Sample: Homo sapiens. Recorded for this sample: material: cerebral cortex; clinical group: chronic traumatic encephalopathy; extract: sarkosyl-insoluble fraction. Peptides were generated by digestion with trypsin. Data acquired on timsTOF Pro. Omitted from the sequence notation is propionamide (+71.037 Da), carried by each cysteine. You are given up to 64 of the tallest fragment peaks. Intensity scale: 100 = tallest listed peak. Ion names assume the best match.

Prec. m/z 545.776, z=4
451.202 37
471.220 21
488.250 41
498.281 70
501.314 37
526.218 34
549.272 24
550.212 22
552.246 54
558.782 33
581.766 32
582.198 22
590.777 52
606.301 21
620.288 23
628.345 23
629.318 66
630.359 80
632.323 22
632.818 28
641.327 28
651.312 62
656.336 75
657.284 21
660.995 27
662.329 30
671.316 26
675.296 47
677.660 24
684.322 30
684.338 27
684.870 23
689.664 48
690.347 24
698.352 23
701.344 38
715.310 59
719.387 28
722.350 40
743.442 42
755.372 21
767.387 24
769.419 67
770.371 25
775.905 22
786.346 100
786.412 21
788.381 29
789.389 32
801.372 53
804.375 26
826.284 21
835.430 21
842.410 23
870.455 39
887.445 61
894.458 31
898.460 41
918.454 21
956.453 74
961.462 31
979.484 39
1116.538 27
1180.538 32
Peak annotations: y3 (451.202), y4-CH4SO (488.250), y4 (552.246), y10-H2O(2+) (581.766), y10(2+) (590.777), b13-H2O(2+) (632.323), b13-NH3(2+) (632.818), b13(2+) (641.327), y5-CH4SO (651.312), y19(3+) (689.664), y5 (715.310), y6-CH4SO (722.350), b8-H2O (770.371), y6 (786.346), b8 (788.381), y7-CH4SO (835.430), y8 (956.453), y9-CH4SO (979.484), y10 (1180.538)
Assignment: ISGASEKDIVHSGLAYTM[Oxidation]ER
ID confidence: high, 90%
Modifications: oxidation on M18
Chemical formula: C92H150N26O33S
Calculated monoisotopic mass: 2179.0579 Da
Share of listed intensity explained: 35%
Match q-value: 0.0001
From protein: Glutamate dehydrogenase 1, mitochondrial (GLUD1, P00367)
Residues: 497-516
Organism: Homo sapiens
Residues whose order the peaks leave open: S2-D8, I9-V10, H11-S12, M18-R20